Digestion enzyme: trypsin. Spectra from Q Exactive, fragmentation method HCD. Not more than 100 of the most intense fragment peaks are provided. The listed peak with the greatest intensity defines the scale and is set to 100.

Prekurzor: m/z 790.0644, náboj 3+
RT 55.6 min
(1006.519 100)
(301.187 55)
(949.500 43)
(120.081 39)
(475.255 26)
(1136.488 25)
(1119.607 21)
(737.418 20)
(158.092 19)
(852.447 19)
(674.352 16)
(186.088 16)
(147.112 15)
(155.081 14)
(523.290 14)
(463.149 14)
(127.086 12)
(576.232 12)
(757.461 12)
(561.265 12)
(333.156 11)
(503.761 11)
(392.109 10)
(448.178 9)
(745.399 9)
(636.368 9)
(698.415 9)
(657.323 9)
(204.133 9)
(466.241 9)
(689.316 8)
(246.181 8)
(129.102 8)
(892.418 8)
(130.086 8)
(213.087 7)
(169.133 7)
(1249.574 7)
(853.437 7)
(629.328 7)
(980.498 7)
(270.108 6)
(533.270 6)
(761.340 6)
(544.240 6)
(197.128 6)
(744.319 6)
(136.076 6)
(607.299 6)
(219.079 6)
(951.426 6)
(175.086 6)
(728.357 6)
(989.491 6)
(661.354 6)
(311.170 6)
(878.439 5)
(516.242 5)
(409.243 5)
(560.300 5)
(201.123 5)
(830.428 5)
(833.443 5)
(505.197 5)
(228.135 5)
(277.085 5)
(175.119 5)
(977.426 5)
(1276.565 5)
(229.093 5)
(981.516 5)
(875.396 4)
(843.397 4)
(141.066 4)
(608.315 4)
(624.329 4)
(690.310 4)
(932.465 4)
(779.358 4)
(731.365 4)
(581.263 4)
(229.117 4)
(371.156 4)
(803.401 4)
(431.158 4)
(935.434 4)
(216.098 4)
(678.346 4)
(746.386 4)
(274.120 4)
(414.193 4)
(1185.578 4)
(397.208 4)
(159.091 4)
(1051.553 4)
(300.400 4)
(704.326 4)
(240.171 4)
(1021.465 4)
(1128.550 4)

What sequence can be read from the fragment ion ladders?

In neutral form, the 3+ precursor at m/z 790.0644 has a mass of 2367.171 Da.

Stepping through the y ions from the C-terminus, beginning from water plus a proton (19.018):
y1 147.112: +128.094 = K
y2 246.181: +99.069 = V
y3 409.243: +163.062 = Y
y4 523.290: +114.047 = N
y5 636.368: +113.078 = L/I
y6 737.418: +101.050 = T
y7 852.447: +115.029 = D
y8 949.500: +97.053 = P
y9 1006.519: +57.019 = G
y10 1119.607: +113.088 = L/I
Final y -> MH+: 1248.57 = a stretch of undetermined residues

b ions read from the N-terminal end; the starting point is a proton (1.007):
b2 186.088: +185.081 = a gap that may be A + N, or G + Q (this step gives no order)
b3 333.156: +147.068 = F
b4 448.178: +115.022 = D
b5 561.265: +113.087 = L/I
b6 674.352: +113.087 = L/I
b7 745.399: +71.047 = A
b8 892.418: +147.019 = M(+15.99)
b9 1021.465: +129.047 = E
b10 1136.488: +115.023 = D
b11 1249.574: +113.086 = L/I

Reading, N- to C-terminus: <185.081>FDLLAM[+15.9949]EDLLGPDTLNYVK (unresolved stretches are given as masses). Mass does not tell L from I, so L stands for either.

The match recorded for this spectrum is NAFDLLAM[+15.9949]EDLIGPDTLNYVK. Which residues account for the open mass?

NA accounts for the 185.081 gap (calc. 185.080).
Its calculated mass is 2367.167 Da, and the precursor gives 2367.171.

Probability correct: 0.99
Peak assignments:
| m/z | ion |
|---|---|
| 1006.519 | y9 |
| 949.500 | y8 |
| 120.081 | imm F |
| 475.255 | y8^2 |
| 1136.488 | b10 |
| 1119.607 | y10 |
| 737.418 | y6 |
| 158.092 | a2 |
| 852.447 | y7 |
| 674.352 | b6 |
| 186.088 | b2 |
| 147.112 | y1 |
| 155.081 | int(GP) |
| 523.290 | y4 |
| 463.149 | int(AM[+15.9949]ED) |
| 127.086 | int(GP-CO) |
| 561.265 | b5 |
| 333.156 | b3 |
| 503.761 | y9^2 |
| 392.109 | int(M[+15.9949]ED) |
| 448.178 | b4 |
| 745.399 | b7 |
| 636.368 | y5 |
| 657.323 | b6-NH3 |
| 466.241 | y8-H2O^2 |
| 246.181 | y2 |
| 129.102 | y1-H2O |
| 892.418 | b8 |
| 130.086 | y1-NH3 |
| 213.087 | int(PD) |
| 1249.574 | b11 |
| 270.108 | int(GPD) |
| 533.270 | a5 |
| 544.240 | b5-NH3 |
| 136.076 | imm Y |
| 219.079 | int(AM[+15.9949]) |
| 728.357 | b7-NH3 |
| 989.491 | y9-NH3 |
| 409.243 | y3 |
| 560.300 | y10^2 |
| 201.123 | int(DL-CO) |
| 505.197 | int(M[+15.9949]EDL) |
| 228.135 | int(LN) |
| 277.085 | int(M[+15.9949]E) |
| 875.396 | b8-NH3 |
| 932.465 | y8-NH3 |
| 229.117 | int(DL) |
| 371.156 | int(GPDT) |
| 803.401 | y14-H2O^2 |
| 431.158 | b4-NH3 |
| 1185.578 | b11-CH4SO |
| 704.326 | int(PDTLNY) |
| 1021.465 | b9 |